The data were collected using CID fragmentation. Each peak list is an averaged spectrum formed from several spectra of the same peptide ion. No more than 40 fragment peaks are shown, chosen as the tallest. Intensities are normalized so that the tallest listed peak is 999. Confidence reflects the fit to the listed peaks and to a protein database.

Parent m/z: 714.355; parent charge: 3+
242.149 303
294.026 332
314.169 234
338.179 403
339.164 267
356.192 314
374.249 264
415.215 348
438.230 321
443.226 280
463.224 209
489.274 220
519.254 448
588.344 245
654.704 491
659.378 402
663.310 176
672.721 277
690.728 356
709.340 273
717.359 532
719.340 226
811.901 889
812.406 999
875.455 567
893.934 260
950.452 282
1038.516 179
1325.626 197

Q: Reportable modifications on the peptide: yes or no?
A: Yes - acetylation on the N-terminus.

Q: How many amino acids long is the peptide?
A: 19 amino acid residues.

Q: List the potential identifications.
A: (+42.01)-AKNYPTVSAEYSEAVDKAR, probability 98%

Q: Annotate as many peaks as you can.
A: 812.406 y15^2 M+1; 811.901 y15^2; 875.455 y8; 717.359 b6; 519.254 b4; 338.179 b3-18; 659.378 y6; 438.230 y8^2; 356.192 b3; 242.149 b2; 950.452 y17^2; 443.226 b8-18^2; 339.164 b3-17; 374.249 y3; 588.344 y5; 489.274 y4; 1325.626 y12; 1038.516 y9; 663.310 y12^2

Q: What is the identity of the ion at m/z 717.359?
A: Ion b6 is the peak at m/z 717.359: the first 6 residues (AKNYPT), charge 1+.

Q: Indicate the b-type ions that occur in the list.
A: b2, b3, b4 and b6.

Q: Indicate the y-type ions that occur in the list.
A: y3, y4, y5, y6, y8, y9, y12, y15 and y17.